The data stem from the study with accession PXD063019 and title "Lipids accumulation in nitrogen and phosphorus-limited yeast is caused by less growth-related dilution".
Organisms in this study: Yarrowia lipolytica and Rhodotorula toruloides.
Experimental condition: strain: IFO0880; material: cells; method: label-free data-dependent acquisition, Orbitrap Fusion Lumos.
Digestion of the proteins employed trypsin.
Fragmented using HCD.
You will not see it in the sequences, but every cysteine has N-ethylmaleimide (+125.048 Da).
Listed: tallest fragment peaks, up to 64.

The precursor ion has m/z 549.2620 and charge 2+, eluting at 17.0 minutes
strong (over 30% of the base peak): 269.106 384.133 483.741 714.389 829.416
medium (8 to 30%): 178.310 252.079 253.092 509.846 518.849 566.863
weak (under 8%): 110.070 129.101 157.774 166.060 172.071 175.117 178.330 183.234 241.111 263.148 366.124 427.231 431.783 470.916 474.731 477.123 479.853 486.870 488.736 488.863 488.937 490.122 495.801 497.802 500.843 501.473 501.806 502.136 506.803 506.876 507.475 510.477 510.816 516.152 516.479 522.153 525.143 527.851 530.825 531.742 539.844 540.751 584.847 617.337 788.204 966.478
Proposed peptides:
* MHDPTQVNR, 0.99
Chemical formula: C44H72N16O15S
Theoretical neutral mass: 1096.5084 Da
Precursor mass error: +1.0 ppm
Matched intensity: 60%
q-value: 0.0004
Observed mass: 1096.509 Da
Stretches of unproven order: T5-N8
Fragment annotation:
110.070  imm(H)
175.117  y1
241.111  a2
253.092  HD internal
269.106  b2
366.124  b3-H2O
384.133  b3
474.731  y8-H2O 2+
483.741  y8 2+
540.751  prec-NH3 2+
617.337  y5
714.389  y6
829.416  y7
966.478  y8